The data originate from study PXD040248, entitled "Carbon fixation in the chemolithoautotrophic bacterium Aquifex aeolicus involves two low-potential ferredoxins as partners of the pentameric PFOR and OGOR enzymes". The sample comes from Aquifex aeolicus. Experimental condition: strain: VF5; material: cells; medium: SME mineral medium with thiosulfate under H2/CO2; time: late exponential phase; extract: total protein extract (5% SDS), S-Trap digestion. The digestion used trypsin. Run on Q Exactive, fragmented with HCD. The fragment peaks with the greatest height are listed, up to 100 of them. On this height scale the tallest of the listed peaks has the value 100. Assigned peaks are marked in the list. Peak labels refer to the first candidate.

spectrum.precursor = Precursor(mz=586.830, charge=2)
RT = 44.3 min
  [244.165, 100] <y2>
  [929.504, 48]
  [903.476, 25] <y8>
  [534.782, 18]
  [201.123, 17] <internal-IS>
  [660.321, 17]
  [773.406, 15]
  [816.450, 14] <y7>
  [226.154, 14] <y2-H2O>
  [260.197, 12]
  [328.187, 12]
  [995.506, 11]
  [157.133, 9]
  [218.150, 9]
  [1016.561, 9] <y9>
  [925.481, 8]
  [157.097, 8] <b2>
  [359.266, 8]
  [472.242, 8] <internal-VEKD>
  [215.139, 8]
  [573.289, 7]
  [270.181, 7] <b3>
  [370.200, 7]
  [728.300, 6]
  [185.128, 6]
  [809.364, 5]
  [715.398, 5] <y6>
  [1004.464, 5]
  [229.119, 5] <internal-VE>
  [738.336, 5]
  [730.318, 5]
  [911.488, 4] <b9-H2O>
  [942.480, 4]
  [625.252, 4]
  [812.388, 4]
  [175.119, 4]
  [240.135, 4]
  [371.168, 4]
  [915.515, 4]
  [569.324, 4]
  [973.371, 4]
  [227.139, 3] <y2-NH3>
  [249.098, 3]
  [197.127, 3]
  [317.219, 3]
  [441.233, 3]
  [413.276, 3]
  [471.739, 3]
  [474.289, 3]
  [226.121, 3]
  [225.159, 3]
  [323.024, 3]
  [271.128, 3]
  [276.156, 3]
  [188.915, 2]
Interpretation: GVISTVEKDPK [99%]
Formula: C51H89N13O18 | Explained intensity: 43% | Bond coverage: 5 of 10 | From protein: Carbamoyl phosphate synthase small chain (carA, O66727) | Precursor neutral mass: 1171.645 Da | Stretches of unproven order: G1-V2, V6-D9, P10-K11